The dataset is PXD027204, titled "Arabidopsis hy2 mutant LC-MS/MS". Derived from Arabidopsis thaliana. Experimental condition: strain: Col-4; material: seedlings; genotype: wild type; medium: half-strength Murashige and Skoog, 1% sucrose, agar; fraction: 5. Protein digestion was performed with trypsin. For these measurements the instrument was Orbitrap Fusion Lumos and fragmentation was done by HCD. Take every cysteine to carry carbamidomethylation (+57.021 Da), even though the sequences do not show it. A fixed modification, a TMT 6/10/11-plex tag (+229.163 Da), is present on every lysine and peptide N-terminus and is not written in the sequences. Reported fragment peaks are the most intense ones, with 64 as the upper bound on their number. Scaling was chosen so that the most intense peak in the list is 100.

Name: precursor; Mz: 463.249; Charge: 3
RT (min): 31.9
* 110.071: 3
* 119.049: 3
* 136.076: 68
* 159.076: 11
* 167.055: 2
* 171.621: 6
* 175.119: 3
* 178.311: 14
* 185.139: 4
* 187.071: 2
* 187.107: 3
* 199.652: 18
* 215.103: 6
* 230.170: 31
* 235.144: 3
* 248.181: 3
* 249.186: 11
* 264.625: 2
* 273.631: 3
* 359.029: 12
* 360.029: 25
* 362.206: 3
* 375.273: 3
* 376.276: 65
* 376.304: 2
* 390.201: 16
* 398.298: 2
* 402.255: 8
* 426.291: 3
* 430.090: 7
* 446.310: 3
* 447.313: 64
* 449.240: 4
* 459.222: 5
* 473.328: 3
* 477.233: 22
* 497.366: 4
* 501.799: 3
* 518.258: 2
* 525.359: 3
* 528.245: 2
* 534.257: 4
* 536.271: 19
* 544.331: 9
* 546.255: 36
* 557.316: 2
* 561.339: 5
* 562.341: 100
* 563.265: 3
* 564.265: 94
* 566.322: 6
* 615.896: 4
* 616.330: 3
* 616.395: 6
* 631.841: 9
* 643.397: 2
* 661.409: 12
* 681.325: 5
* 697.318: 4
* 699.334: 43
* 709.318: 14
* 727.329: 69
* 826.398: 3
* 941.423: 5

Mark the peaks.
y_3 at 562.341, b_3 at 564.265, b_4 at 727.329, immonium Y at 136.076, y_1 at 376.276, y_2 at 447.313, a_4 at 699.334, b_3-18 at 546.255, cleaved tag at 230.170, b_2 at 477.233, a_3 at 536.271, b_1 at 390.201, b_4-18 at 709.318, y_4 at 661.409, int N[Deamidated]A-28 at 159.076, y_3-18 at 544.331, int VN[Deamidated] at 215.103, b_2-18 at 459.222, b_6 at 941.423, a_2 at 449.240, b_5 at 826.398, a_1 at 362.206, int VN[Deamidated]-28 at 187.107, int N[Deamidated]A at 187.071, y_4-18 at 643.397

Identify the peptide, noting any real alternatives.
CSSYVN[Deamidated]AK
Assignment confidence: 99%
Other possibilities: n/a

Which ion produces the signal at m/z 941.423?
The peak at m/z 941.423 is b_6: the first 6 residues (CSSYVN), charge 1+.